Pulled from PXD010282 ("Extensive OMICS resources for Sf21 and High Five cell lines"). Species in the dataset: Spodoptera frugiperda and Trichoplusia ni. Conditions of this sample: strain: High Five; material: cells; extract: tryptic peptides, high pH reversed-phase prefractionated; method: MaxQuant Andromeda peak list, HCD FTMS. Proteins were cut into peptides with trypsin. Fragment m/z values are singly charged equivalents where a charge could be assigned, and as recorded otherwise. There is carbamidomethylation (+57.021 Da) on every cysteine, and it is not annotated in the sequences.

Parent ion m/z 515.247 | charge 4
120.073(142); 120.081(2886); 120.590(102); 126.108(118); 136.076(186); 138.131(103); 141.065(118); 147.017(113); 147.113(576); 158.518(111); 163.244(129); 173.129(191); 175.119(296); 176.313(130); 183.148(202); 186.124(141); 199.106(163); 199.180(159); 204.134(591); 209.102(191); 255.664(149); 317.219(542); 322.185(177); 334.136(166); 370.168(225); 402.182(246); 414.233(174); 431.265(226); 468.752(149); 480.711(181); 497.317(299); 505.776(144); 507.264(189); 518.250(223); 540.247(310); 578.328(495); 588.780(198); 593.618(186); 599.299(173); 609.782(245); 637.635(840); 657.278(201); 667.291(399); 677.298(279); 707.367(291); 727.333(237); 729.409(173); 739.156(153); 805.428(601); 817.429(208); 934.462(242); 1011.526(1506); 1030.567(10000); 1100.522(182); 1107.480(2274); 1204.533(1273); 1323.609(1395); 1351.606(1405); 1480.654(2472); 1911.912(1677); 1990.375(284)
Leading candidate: FDSSRDRNEPFEFNLGK
Certainty: 0.99
Share of listed intensity explained: 45%; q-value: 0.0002; Precursor neutral mass: 2056.959 Da; Stretches of unproven order: S3-E9
Fragment ions:
147.113	y1
204.134	y2
317.219	y3
431.265	y4
578.328	y5
707.367	y6
599.299	y15(3+)
637.635	y16(3+)
1107.480	b9
1204.533	b10
402.182	b10(3+)
1351.606	b11
1480.654	b12
186.124	y2-18
414.233	y4-17
934.462	y8-17
588.780	y10-18(2+)
480.711	b8-18(2+)
667.291	b11-18(2+)
1323.609	a11
120.081	imm F